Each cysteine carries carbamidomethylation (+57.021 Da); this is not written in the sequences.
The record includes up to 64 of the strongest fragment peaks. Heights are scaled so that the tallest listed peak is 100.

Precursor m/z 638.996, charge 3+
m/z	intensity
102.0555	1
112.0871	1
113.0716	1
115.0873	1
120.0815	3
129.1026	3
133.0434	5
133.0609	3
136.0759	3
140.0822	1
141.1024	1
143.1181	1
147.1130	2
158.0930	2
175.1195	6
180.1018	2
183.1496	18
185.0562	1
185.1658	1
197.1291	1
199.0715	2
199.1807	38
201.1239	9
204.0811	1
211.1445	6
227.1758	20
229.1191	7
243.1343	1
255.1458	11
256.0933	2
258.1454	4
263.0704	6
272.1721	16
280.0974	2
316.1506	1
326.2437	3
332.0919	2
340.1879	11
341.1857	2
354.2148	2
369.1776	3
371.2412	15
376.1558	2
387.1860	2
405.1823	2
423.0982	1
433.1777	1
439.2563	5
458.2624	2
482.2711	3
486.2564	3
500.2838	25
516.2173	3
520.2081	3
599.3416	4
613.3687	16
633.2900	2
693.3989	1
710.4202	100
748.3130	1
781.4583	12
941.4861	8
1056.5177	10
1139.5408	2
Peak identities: immonium E (102.0555), immonium R-NH3 (112.0871), immonium C(cam) (133.0434), y1-NH3 (158.0930), y1 (175.1195), internal PI-CO (183.1496), internal VP (197.1291), a2 (199.1807), internal VE-CO (201.1239), internal PI (211.1445), b2 (227.1758), internal VE (229.1191), internal IE (243.1343), y2-NH3 (255.1458), internal SGL (258.1454), internal M[Oxidation]D (263.0704), y2 (272.1721), internal VES (316.1506), b3 (326.2437), internal PIE (340.1879), y3-NH3 (354.2148), y3 (371.2412), internal LM[Oxidation]D (376.1558), internal ESGL (387.1860), internal SGLM[Oxidation] (405.1823), internal M[Oxidation]DC (423.0982), internal GLM[Oxidation]D (433.1777), internal PIEV (439.2563), y4-H2O (482.2711), y4 (500.2838), b6 (599.3416), y5 (613.3687), y6-NH3 (693.3989), y6 (710.4202), y7 (781.4583), y8 (941.4861), y9 (1056.5177)
Call: LIVESGLM[Oxidation]DCAPIEVPR
Match confidence: confident
Formula: C82H139N21O27S2
Intensity explained: 88%
Bonds covered: 12 of 16
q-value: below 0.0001
Observed mass: 1913.966 Da

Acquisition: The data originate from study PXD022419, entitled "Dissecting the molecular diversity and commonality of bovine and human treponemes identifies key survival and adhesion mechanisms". Recorded for this sample: material: cell pellet. The enzyme used for digestion was trypsin. Note that the instrument was Q Exactive.